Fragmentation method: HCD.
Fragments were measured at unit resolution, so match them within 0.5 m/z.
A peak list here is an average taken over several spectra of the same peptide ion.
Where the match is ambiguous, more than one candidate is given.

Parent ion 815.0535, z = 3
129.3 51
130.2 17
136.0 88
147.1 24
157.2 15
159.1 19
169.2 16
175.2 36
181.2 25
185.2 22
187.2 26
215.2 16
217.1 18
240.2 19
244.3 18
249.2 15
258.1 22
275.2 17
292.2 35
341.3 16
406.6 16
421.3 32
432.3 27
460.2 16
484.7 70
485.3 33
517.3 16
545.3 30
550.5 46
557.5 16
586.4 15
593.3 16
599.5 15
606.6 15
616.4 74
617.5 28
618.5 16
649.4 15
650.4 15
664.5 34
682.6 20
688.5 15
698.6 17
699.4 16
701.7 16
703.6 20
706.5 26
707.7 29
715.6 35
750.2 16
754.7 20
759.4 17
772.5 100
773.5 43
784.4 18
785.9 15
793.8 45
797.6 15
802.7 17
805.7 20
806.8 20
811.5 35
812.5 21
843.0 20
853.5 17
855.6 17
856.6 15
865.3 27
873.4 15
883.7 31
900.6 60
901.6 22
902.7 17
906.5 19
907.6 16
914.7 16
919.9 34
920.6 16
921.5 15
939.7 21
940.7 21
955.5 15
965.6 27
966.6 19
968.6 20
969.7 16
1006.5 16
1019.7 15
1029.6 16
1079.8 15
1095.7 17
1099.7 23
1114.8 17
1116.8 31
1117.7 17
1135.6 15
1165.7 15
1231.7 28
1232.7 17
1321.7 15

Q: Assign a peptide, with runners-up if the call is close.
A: GVGHAFHFDMLDSEQGVALQER [almost certain]

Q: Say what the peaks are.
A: {"a2": 129.3, "b2": 157.2, "y1": 175.2, "y3": 432.3, "y4": 545.3, "b10^2+": 550.5, "y5-17": 599.5, "y5": 616.4, "y5 isotope": 617.5, "b12^2+": 664.5, "b7": 706.5, "y6": 715.6, "y7": 772.5, "y7 isotope": 773.5, "b8": 853.5, "b16^2+": 865.3, "y8": 900.6, "y8 isotope": 901.6, "b17^2+": 914.7, "b9": 968.6, "b9 isotope": 969.7, "y9": 1029.6, "b10 or y10-17": 1099.7, "y10": 1116.8, "y10 isotope": 1117.7, "y11": 1231.7, "y11 isotope": 1232.7}

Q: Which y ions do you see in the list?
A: y1, y3, y4, y5, y6, y7, y8, y9, y10 and y11.

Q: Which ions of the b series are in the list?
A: b2, b7, b8, b9, b10, b12, b16 and b17.

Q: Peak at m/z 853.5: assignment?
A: For m/z 853.5, the assignment is b8: the first 8 residues (GVGHAFHF), charge 1+.

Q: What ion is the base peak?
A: Assignment for m/z 772.5: y7, i.e. the last 7 residues (GVALQER), charge 1+.